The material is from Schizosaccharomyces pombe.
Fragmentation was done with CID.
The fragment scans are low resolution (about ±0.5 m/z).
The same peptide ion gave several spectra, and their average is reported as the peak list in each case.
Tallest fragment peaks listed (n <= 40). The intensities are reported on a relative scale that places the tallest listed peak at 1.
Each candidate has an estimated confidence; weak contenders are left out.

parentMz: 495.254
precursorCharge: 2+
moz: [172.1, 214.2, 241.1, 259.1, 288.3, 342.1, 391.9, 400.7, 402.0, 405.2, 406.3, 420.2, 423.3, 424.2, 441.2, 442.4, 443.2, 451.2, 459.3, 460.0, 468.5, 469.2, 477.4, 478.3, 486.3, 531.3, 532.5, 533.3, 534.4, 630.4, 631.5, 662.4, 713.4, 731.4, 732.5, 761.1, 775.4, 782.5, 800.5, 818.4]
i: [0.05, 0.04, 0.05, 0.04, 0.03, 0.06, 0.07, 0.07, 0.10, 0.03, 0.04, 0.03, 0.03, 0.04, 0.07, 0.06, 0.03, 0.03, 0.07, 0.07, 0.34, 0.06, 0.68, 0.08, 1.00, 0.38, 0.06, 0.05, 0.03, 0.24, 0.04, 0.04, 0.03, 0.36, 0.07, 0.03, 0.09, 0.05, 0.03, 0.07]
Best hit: NGSTVENIR 99%
Matched intensity: 55%; Cleavages seen: 5 of 8; Taxon: Schizosaccharomyces pombe; Order not shown by the fragments: N1-G2, E6-N7, I8-R9
Interpreted peaks:
ion	m/z
b2	172.1
b3-H2O	241.1
b3	259.1
y2	288.3
b4-H2O	342.1
b5-H2O	441.2
b5	459.3
parent-H2O++	486.3
y4	531.3
y5	630.4
y5 iso1	631.5
y6-H2O	713.4
y6	731.4
y6 iso1	732.5
y7-H2O	800.5
y7	818.4